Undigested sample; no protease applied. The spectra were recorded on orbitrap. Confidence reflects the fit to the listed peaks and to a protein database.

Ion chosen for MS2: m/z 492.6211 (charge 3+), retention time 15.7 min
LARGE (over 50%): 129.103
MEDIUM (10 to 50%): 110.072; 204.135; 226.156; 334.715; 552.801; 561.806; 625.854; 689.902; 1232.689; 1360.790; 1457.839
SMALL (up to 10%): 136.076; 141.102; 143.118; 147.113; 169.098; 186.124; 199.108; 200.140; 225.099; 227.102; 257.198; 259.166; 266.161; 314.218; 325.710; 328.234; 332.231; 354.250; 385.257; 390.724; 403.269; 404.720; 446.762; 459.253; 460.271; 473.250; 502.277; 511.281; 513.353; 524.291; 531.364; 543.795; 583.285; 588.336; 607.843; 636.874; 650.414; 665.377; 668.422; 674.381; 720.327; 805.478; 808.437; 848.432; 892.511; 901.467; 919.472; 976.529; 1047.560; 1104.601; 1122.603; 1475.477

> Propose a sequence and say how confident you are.
PKKTESHHKAKGK 0.99

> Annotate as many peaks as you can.
mz,ion
147.113,y1
204.135,y2
332.231,y3
403.269,y4
531.364,y5
668.422,y6
334.715,y6^2
805.478,y7
892.511,y8
446.762,y8^2
511.281,y9^2
1122.603,y10
561.806,y10^2
625.854,y11^2
689.902,y12^2
460.271,y12^3
226.156,b2
354.250,b3
808.437,b7
404.720,b7^2
473.250,b8^2
665.377,b12^2
129.103,y1-18
186.124,y2-18
314.218,y3-18
385.257,y4-18
502.277,y9-18^2
1104.601,y10-18
552.801,y10-18^2
1232.689,y11-18
1360.790,y12-18
200.140,internal-KA
225.099,internal-SH
257.198,internal-KK
266.161,internal-HK
328.234,internal-KAK
110.072,immonium H